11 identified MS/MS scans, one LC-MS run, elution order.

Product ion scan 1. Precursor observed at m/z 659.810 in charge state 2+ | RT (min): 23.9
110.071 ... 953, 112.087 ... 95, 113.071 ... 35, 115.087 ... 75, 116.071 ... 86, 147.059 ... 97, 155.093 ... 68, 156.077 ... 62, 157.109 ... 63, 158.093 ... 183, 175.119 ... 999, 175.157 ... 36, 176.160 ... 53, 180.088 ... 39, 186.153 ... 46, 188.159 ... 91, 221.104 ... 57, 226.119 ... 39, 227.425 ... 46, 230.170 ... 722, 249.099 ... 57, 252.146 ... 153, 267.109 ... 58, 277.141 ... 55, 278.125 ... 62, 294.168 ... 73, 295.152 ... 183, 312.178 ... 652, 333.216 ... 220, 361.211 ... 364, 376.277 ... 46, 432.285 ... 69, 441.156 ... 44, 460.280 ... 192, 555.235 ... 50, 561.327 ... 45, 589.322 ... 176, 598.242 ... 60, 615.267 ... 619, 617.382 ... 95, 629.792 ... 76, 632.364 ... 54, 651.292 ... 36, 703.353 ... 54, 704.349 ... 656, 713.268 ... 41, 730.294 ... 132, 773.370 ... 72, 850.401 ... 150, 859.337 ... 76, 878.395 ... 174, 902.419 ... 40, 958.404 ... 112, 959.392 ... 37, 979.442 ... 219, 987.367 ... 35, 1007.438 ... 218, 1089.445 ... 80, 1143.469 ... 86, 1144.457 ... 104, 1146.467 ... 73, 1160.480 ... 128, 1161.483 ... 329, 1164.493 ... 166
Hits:
#1 [+229.1629]-MVEDC[+71.0371]EHR	90%
Organism: Homo sapiens
Explained peaks: 175.119 y1; 110.071 imm. H; 230.170 whole tag; 704.349 b4; 312.178 y2; 615.267 y4; 361.211 b1; 333.216 a1; 979.442 a6; 1007.438 b6; 460.280 b2; 295.152 y2-17; 158.093 y1-17; 589.322 b3; 878.395 b5; 850.401 a5; 730.294 y5; 958.404 y7; 112.087 imm. R-17; 859.337 y6; 294.168 y2-18; 432.285 a2; 157.109 y1-18; 598.242 y4-17; 267.109 int EH; 249.099 int EH-18; 561.327 a3; 441.156 int C[+71.0371]EH; 713.268 y5-17; 651.292 precursor-17^2+

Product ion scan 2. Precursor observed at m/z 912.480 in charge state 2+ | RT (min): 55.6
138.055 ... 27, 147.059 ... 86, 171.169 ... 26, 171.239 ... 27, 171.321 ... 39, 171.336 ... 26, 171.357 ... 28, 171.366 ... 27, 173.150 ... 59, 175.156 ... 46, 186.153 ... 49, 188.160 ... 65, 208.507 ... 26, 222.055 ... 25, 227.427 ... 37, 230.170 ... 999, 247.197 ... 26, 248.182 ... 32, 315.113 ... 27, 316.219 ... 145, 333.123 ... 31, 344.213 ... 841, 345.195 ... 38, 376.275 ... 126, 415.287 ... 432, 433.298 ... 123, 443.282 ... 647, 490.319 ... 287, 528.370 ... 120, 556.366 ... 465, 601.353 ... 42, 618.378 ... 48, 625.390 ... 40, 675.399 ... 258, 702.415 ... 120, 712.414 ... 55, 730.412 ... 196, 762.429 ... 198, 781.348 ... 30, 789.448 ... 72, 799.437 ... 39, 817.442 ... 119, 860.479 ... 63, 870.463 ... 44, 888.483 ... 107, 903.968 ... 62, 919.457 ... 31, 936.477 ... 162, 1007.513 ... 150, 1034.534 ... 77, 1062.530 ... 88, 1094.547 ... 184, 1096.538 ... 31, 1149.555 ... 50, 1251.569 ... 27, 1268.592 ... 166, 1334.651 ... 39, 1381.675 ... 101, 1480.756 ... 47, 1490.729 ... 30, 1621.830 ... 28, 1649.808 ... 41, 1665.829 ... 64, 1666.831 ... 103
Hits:
#1 [+229.1629]-NVLC[+71.0371]SAC[+71.0371]SGQGGK[+229.1629]	90%
Organism: Homo sapiens
Explained peaks: 230.170 whole tag; 344.213 b1; 443.282 b2; 556.366 b3; 415.287 a2; 490.319 y3; 675.399 y5; 762.429 y6; 730.412 b4; 1094.547 y9; 1268.592 y10; 936.477 y7; 1007.513 y8; 316.219 a1; 376.275 y1; 433.298 y2; 702.415 a4; 528.370 a3; 817.442 b5; 888.483 b6; 1381.675 y11; 1062.530 b7; 1034.534 a7; 789.448 a5; 903.968 precursor-17^2+; 1149.555 b8; 618.378 y4; 1480.756 y12; 870.463 b6-18; 601.353 y4-17; 1334.651 b10; 799.437 b5-18; 333.123 int C[+71.0371]SA; 919.457 y7-17; 315.113 int C[+71.0371]SA-18; 1251.569 y10-17

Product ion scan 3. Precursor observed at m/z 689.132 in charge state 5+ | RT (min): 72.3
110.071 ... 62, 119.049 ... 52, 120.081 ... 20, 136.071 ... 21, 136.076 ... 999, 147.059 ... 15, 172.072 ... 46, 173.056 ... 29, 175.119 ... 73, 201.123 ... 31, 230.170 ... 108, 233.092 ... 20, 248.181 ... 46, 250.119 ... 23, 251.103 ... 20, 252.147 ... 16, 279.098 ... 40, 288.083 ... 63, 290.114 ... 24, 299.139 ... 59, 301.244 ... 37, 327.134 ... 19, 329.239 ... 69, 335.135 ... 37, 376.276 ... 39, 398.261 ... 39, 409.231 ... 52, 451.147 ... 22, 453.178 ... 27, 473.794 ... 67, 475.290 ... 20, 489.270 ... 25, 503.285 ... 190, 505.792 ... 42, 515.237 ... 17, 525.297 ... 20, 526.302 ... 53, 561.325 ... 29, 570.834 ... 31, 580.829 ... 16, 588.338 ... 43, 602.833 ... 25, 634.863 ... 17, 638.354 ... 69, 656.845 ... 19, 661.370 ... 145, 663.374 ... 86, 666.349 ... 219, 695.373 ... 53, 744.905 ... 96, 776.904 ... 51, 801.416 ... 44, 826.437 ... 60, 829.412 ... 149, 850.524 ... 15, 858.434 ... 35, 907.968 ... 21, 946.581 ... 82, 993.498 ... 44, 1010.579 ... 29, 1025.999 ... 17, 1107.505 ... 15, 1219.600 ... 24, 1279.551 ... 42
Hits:
#1 [+229.1629]-VC[+71.0371]YYYDGDIGNYYYGQGHPM[+15.9949]K[+229.1629]PHR	90%
Organism: Homo sapiens
Explained peaks: 136.076 imm. Y; 666.349 b3; 503.285 b2; 829.412 b4; 230.170 whole tag; 744.905 y11-64^2+; 663.374 y10-64^2+; 946.581 y6-64; 175.119 y1; 638.354 a3; 329.239 b1; 473.794 y6-64^2+; 288.083 int DGD; 110.071 imm. H; 826.437 y12-64^2+; 299.139 int YY-28; 695.373 y10^2+; 409.231 y3; 776.904 y11^2+; 172.072 int GN; 801.416 a4; 505.792 y6^2+; 1279.551 b8; 279.098 int YD; 335.135 int GNY; 301.244 a1; 858.434 y12^2+; 570.834 y8-64^2+; 173.056 int DG; 1010.579 y6; 602.833 y8^2+; 451.147 int YDGD; 475.290 a2; 251.103 int YD-28; 327.134 int YY; 1107.505 b6

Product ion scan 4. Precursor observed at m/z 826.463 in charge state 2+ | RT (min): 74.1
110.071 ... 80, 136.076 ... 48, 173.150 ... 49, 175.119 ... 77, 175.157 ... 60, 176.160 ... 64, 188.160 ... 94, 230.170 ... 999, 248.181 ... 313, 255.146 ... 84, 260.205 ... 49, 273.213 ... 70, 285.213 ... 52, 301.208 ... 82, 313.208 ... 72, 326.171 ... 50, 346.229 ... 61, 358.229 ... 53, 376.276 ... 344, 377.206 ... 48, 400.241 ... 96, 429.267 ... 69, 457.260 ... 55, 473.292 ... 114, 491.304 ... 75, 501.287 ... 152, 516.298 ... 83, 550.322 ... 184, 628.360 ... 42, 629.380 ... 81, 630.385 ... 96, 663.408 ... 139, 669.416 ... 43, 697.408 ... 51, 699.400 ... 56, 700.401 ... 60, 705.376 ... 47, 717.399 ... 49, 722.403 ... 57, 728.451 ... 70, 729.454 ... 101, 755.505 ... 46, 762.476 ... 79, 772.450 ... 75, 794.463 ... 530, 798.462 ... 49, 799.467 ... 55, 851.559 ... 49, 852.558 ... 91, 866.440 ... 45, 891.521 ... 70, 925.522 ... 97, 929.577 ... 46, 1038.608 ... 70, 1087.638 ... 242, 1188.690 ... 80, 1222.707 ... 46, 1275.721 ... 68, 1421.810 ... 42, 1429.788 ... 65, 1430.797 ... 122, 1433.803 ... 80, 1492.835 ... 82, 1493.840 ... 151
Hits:
#1 [+229.1629]-M[+15.9949]STPVEVLC[+71.0371]K[+229.1629]	90%
Explained peaks: 230.170 whole tag; 794.463 precursor-64^2+; 376.276 y1; 1087.638 y7; 550.322 y2; 501.287 b3-64; 663.408 y3; 925.522 b7-64; 400.241 b2-64; 1188.690 y8; 762.476 y4; 1038.608 b8-64; 891.521 y5; 1275.721 y9; 697.408 b5-64; 377.206 b1

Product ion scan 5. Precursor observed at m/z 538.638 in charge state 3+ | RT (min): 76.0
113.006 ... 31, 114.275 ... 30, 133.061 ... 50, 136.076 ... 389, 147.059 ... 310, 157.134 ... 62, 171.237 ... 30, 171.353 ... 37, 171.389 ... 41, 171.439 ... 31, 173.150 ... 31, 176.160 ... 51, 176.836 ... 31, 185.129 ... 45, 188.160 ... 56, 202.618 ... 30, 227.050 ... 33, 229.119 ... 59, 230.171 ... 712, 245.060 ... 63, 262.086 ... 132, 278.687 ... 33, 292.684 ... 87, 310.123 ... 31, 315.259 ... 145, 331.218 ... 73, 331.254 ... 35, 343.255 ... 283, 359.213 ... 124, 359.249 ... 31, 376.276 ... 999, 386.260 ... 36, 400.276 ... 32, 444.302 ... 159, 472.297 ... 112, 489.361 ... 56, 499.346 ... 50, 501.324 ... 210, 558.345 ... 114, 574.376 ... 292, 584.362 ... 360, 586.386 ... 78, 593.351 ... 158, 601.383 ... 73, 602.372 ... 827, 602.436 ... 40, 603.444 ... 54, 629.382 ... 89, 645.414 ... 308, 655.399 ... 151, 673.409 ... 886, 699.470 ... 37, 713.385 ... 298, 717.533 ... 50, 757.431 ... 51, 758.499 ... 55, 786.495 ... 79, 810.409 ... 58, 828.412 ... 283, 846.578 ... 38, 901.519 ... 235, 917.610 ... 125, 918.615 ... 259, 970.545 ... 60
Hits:
#1 [+229.1629]-LTGTAIDC[+71.0371]YK[+229.1629]	90%
Organism: Homo sapiens
Explained peaks: 376.276 y1; 673.409 b5; 602.372 b4; 230.171 whole tag; 136.076 imm. Y; 584.362 b4-18; 645.414 a5; 713.385 y3; 574.376 a4; 343.255 b1; 828.412 y4; 901.519 b7; 501.324 b3; 444.302 b2; 655.399 b5-18; 315.259 a1; 786.495 b6; 157.134 int AI-28; 229.119 int ID; 810.409 y4-18; 758.499 a6; 185.129 int AI; 359.249 y1-17

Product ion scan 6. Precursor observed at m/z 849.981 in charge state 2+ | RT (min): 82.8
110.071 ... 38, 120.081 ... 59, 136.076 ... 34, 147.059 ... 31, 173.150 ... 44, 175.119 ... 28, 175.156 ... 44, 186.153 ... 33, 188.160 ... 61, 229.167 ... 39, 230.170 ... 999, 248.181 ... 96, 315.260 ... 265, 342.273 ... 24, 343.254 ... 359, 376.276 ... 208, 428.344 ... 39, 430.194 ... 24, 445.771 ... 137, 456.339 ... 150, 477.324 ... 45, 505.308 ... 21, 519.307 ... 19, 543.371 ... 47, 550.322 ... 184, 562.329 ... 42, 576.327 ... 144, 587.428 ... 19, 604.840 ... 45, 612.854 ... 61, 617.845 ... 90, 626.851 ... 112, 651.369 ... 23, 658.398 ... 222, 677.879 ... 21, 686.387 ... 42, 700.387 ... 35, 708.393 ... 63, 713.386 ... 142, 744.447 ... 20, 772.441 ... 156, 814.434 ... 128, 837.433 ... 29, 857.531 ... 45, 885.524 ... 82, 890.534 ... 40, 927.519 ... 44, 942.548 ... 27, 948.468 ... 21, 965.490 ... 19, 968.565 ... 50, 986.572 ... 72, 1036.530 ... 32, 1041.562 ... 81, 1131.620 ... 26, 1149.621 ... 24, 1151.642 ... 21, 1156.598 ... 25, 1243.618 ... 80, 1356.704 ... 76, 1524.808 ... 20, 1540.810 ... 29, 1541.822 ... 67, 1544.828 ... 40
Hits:
#1 [+229.1629]-IISDNLTYC[+71.0371]K[+229.1629]	90%
Organism: Homo sapiens
Explained peaks: 230.170 whole tag; 343.254 b1; 315.260 a1; 658.398 b4; 376.276 y1; 550.322 y2; 772.441 b5; 456.339 b2; 713.386 y3; 814.434 y4; 885.524 b6; 1041.562 y6; 1243.618 y8; 1356.704 y9; 986.572 b7; 968.565 b7-18; 543.371 b3; 857.531 a6; 927.519 y5; 428.344 a2; 136.076 imm. Y; 1131.620 b8-18; 1156.598 y7; 430.194 int ISDN; 744.447 a5

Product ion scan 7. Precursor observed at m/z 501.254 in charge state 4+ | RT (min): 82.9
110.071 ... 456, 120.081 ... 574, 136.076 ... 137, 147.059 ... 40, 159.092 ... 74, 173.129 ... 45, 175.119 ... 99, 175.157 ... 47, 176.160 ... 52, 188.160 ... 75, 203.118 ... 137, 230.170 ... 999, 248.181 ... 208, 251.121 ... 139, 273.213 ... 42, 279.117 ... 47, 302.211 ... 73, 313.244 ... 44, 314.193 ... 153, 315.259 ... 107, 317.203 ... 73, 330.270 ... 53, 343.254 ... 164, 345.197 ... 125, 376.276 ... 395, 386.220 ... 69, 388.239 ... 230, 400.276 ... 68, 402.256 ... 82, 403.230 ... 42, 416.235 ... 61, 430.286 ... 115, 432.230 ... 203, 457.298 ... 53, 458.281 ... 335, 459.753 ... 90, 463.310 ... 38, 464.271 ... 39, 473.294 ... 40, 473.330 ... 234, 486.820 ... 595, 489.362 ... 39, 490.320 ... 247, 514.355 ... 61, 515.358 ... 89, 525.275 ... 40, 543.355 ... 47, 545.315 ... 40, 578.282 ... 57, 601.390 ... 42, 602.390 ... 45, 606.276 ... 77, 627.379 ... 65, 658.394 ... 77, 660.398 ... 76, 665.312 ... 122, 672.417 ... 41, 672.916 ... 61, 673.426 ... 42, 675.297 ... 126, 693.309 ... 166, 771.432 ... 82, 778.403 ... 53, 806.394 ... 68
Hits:
#1 [+229.1629]-SDC[+71.0371]SLFMFGSHNK[+229.1629]	90%
Organism: Homo sapiens
Explained peaks: 230.170 whole tag; 120.081 imm. F; 110.071 imm. H; 376.276 y1; 490.320 y2; 432.230 b2; 693.309 b4; 314.193 y3^2+; 675.297 b4-18; 665.312 a4; 459.753 y6^2+; 771.432 y5; 606.276 b3; 317.203 b1; 386.220 y5^2+; 806.394 b5; 627.379 y3; 578.282 a3; 778.403 a5; 525.275 y7^2+; 473.294 y2-17

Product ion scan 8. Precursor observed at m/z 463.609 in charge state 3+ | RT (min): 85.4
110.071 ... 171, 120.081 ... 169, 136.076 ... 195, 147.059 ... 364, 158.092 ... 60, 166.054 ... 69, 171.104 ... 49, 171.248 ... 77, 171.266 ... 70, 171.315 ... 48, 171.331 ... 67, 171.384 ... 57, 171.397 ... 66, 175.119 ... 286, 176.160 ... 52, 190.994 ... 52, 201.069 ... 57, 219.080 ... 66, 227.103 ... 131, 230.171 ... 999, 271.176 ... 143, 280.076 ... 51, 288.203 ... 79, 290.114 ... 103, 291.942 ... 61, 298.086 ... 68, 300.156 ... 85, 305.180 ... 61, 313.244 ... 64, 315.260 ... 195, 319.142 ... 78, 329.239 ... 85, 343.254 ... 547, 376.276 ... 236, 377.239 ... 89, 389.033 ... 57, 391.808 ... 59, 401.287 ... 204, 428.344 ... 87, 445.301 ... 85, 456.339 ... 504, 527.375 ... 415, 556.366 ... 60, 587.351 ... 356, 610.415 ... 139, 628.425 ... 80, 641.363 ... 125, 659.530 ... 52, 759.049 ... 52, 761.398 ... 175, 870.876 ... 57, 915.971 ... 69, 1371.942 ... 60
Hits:
#1 [+229.1629]-IIATC[+71.0371]GELLR	90%
Organism: Homo sapiens
Explained peaks: 230.171 whole tag; 343.254 b1; 456.339 b2; 527.375 b3; 587.351 y5; 175.119 y1; 401.287 y3; 315.260 a1; 761.398 y6; 271.176 y2-17; 610.415 b4-18; 428.344 a2; 300.156 int GEL; 628.425 b4; 288.203 y2; 158.092 y1-17

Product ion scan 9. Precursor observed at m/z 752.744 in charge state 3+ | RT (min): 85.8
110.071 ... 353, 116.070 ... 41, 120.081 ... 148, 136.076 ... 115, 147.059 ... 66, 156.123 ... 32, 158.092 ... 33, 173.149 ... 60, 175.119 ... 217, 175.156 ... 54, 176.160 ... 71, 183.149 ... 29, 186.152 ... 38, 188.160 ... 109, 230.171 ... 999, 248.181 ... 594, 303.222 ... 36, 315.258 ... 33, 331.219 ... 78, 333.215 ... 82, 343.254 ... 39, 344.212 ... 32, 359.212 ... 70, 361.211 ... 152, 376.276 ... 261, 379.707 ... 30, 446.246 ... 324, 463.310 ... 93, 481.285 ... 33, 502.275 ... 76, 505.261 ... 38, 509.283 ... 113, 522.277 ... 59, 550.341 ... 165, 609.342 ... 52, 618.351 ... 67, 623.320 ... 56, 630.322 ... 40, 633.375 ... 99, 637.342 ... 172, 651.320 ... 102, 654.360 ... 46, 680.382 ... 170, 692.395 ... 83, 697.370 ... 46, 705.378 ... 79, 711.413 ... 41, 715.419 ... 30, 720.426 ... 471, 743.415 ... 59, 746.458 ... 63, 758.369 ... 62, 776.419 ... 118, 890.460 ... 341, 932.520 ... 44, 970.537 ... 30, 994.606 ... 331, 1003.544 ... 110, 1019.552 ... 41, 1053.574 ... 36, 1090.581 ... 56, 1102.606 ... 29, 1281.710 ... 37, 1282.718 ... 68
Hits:
#1 [+229.1629]-C[+71.0371]TLSANLVASGELM[+15.9949]SSK[+229.1629]	90%
Organism: Homo sapiens
Explained peaks: 230.171 whole tag; 890.460 b6; 376.276 y1; 550.341 y3; 776.419 b5; 1003.544 b7; 633.375 y4-64; 463.310 y2; 705.378 b4; 618.351 b3; 746.458 y5-64; 697.370 y4; 932.520 y7-64; 1019.552 y8-64; 505.261 b2; 1102.606 b8

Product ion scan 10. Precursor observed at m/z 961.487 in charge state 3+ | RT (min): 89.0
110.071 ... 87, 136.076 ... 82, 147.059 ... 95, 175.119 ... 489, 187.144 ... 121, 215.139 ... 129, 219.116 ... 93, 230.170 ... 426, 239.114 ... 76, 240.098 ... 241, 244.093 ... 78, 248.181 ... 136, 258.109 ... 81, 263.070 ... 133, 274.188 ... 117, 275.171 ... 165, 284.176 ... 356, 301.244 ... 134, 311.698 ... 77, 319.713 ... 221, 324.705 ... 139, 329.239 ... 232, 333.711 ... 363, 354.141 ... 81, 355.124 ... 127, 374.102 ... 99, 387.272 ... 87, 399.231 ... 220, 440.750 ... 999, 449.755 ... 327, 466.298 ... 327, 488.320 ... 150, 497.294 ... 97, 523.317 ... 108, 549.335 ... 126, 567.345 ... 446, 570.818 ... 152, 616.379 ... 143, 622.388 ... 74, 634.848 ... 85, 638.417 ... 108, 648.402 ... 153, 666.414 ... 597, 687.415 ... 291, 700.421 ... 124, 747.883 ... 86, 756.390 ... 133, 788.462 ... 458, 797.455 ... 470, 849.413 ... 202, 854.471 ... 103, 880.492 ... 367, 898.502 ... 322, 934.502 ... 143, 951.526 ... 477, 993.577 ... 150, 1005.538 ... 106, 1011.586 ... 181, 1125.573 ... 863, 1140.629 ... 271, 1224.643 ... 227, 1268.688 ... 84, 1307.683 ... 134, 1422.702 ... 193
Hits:
#1 [+229.1629]-VHTVMTLEQQDM[+15.9949]VC[+71.0371]YTAQTLVR	90%
Organism: Homo sapiens
Explained peaks: 440.750 b6-18^2+; 1125.573 y9; 666.414 b4; 175.119 y1; 951.526 y8; 797.455 b5; 788.462 y7; 567.345 b3; 230.170 whole tag; 880.492 b6-18; 333.711 b4^2+; 284.176 b3^2+; 466.298 b2; 449.755 b6^2+; 898.502 b6; 687.415 y6; 1140.629 b8; 240.098 int EQ-18; 329.239 b1; 1224.643 y10; 399.231 b5^2+; 1422.702 y12-64; 1011.586 b7; 275.171 b3-18^2+; 648.402 b4-18; 570.818 b8^2+; 488.320 y4; 993.577 b7-18; 616.379 y5; 934.502 y8-17; 324.705 b4-18^2+; 301.244 a1; 1307.683 y11-64; 756.390 b11^2+; 263.070 int DM[+15.9949]; 215.139 int TL; 549.335 b3-18; 187.144 int TL-28; 274.188 y2; 638.417 a4; 497.294 b7-18^2+; 110.071 imm. H; 387.272 y3; 747.883 b11-17^2+; 634.848 b9^2+; 1268.688 b9; 136.076 imm. Y; 258.109 int EQ; 244.093 int QD; 239.114 int HT

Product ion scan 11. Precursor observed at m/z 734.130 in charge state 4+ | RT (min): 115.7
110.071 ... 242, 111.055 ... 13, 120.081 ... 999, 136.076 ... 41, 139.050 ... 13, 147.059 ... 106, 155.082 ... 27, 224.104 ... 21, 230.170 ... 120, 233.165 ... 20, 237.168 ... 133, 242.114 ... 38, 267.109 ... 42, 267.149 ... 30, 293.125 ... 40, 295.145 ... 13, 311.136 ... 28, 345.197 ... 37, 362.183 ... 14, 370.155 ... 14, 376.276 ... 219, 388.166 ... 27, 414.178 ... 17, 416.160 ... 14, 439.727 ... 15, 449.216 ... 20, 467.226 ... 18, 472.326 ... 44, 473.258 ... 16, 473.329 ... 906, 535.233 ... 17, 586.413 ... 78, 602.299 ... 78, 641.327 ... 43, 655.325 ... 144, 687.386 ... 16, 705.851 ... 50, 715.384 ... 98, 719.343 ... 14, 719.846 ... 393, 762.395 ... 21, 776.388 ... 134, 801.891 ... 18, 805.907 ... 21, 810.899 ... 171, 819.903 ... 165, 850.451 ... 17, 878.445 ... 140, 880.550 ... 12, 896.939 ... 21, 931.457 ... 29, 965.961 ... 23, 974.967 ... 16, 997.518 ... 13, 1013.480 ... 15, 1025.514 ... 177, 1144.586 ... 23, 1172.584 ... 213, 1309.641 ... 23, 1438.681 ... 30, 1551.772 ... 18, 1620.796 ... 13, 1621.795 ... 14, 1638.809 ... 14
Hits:
#1 [+229.1629]-DQELYFFHELSPGSC[+71.0371]FFLPK[+229.1629]	90%
Organism: Homo sapiens
Explained peaks: 120.081 imm. F; 473.329 y2; 719.846 b9^2+; 110.071 imm. H; 376.276 y1; 1172.584 b7; 1025.514 b6; 810.899 b11-18^2+; 819.903 b11^2+; 655.325 b8^2+; 878.445 b5; 776.388 b10^2+; 237.168 y2^2+; 230.170 whole tag; 715.384 b4; 586.413 y3; 602.299 b3; 267.109 int HE; 136.076 imm. Y; 242.114 int SPG; 345.197 b1; 1438.681 b9; 267.149 int FF-28; 931.457 b14-18^2+; 155.082 int PG; 1309.641 b8; 1144.586 a7; 224.104 int SPG-18; 896.939 b13^2+; 1551.772 b10; 467.226 int HELS; 850.451 a5; 414.178 int FHE; 473.258 b2; 687.386 a4; 1621.795 b11-18 isotope; 416.160 int PGSC[+71.0371]; 1638.809 b11; 997.518 a6; 295.145 int FF; 1620.796 b11-18; 880.550 y5

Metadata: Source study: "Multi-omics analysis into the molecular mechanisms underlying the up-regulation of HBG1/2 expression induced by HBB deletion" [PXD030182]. The sample comes from Homo sapiens. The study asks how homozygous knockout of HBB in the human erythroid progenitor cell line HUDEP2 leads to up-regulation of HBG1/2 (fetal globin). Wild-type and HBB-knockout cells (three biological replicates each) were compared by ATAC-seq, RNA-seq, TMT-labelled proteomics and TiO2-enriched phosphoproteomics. Sample details: strain: HUDEP2; material: cells; mixed conditions: wild type and HBB knockout. The digesting enzyme was trypsin. How were the spectra acquired? On LTQ Orbitrap, using HCD.